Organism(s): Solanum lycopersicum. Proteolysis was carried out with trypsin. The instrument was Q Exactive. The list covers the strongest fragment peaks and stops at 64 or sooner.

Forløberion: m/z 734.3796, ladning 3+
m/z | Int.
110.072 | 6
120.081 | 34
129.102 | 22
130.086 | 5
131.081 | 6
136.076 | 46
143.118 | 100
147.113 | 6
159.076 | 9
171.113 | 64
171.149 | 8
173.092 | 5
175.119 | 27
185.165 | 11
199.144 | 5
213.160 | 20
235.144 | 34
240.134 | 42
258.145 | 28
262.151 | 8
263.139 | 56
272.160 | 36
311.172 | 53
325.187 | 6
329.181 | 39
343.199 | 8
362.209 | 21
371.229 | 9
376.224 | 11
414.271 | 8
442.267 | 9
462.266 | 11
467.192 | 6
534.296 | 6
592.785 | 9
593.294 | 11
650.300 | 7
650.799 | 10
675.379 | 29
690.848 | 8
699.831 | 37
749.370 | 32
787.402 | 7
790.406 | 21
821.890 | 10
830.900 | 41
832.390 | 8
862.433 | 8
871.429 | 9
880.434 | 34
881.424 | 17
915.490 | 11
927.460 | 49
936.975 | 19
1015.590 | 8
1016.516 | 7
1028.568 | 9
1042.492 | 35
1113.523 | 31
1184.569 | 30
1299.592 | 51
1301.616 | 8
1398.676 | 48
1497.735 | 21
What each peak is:
m/z 175.119: y1 +R
m/z 262.151: y2 +S
m/z 462.266: y4 +SI
m/z 675.379: y6 +NV
m/z 790.406: y7 +D
m/z 927.460: y8 +H
m/z 1042.492: y9 +D
m/z 1113.523: y10 +A
m/z 1184.569: y11 +A
m/z 592.785: y11²⁺
m/z 1299.592: y12 +D
m/z 650.300: y12²⁺
m/z 699.831: y13²⁺ +V
m/z 1497.735: y14 +V
m/z 749.370: y14²⁺
m/z 830.900: y15²⁺ +Y
m/z 880.434: y16²⁺ +V
m/z 936.975: y17²⁺ +I
m/z 171.113: b2 +AV
m/z 258.145: b3 +S
m/z 329.181: b4 +A
m/z 442.267: b5 +I
m/z 821.890: y15-H2O²⁺
m/z 871.429: y16-H2O²⁺
m/z 240.134: b3-H2O
m/z 311.172: b4-H2O
m/z 143.118: a2
m/z 414.271: a5
m/z 131.081: internal SA-CO
m/z 159.076: internal SA
m/z 171.149: internal VV-CO
m/z 185.165: internal IV-CO
m/z 199.144: internal VV
m/z 213.160: internal IV
m/z 235.144: internal VY-CO
m/z 263.139: internal VY
m/z 272.160: internal SAI
m/z 362.209: internal VYV
m/z 371.229: internal VSAI
m/z 376.224: internal IVY
m/z 110.072: immonium H
m/z 136.076: immonium Y
m/z 650.799: y12²⁺ isotope
Peptide candidates: {"AVSAIVYVVDAADHDNVSISR": "99%"}
Formula: C95H153N27O33
Calculated mass: 2200.1124 Da
Precursor mass error: +2.1 ppm
Bond coverage: 17 of 20
Neutral mass: 2200.117 Da
Order taken from the database: A1-V2, N16-V17, S18-I19